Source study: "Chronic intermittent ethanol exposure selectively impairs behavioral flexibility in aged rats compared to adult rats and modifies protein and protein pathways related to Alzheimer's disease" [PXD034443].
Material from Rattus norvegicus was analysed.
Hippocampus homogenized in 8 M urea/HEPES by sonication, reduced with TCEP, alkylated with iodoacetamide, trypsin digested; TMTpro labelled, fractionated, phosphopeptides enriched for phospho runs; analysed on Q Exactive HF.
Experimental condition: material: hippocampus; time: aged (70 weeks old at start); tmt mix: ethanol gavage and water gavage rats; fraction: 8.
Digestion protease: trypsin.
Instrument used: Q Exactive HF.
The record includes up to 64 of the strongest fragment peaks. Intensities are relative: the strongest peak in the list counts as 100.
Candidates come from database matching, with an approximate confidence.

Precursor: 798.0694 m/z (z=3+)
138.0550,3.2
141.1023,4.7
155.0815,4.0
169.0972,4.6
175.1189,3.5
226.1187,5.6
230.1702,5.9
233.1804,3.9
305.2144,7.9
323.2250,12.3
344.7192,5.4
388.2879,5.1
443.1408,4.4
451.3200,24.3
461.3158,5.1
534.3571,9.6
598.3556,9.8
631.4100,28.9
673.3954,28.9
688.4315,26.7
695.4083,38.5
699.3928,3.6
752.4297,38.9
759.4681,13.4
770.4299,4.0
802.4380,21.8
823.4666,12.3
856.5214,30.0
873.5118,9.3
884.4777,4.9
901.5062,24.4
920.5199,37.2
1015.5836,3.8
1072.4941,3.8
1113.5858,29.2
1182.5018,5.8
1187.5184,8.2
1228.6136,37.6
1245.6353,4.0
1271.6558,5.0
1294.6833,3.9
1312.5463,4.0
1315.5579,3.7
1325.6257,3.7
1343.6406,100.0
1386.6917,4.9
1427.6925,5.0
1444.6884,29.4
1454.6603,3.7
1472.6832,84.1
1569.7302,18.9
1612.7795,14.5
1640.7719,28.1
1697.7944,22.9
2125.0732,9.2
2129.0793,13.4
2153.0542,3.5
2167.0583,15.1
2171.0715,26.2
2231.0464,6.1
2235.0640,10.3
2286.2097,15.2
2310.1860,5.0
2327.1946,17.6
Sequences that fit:
- [+304.2071]-RPDEVPDDDEPAGPM[+15.9949]K[+304.2071] (prob. 0.99)
PTMs: a TMTpro tag on the N-terminus, oxidation on M15 and a TMTpro tag on K16 | Molecular formula: C89[13C]14H164N22[15N]4O36S | Theoretical neutral mass: 2391.1873 Da | Mass error: -0.4 ppm | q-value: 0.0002 | Measured neutral mass: 2391.186 Da
Fragment annotation: 141.1023 is internal-PA-CO, 155.0815 is internal-GP, 169.0972 is internal-PA, 226.1187 is internal-PAG, 305.2144 is whole tag, 443.1408 is internal-PDDD, 451.3200 is y1, 461.3158 is b1, 534.3571 is y2-CH4SO, 598.3556 is y2, 631.4100 is y3-CH4SO, 673.3954 is b3, 688.4315 is y4-CH4SO, 695.4083 is y3, 752.4297 is y4, 759.4681 is y5-CH4SO, 802.4380 is b4, 823.4666 is y5, 856.5214 is y6-CH4SO, 873.5118 is a5, 884.4777 is b5-NH3, 901.5062 is b5, 920.5199 is y6, 1113.5858 is b7, 1228.6136 is b8, 1325.6257 is b9-H2O, 1343.6406 is b9, 1427.6925 is y11-CH4SO, 1444.6884 is a10, 1454.6603 is b10-H2O, 1472.6832 is b10, 1569.7302 is b11, 1612.7795 is a12, 1640.7719 is b12, 1697.7944 is b13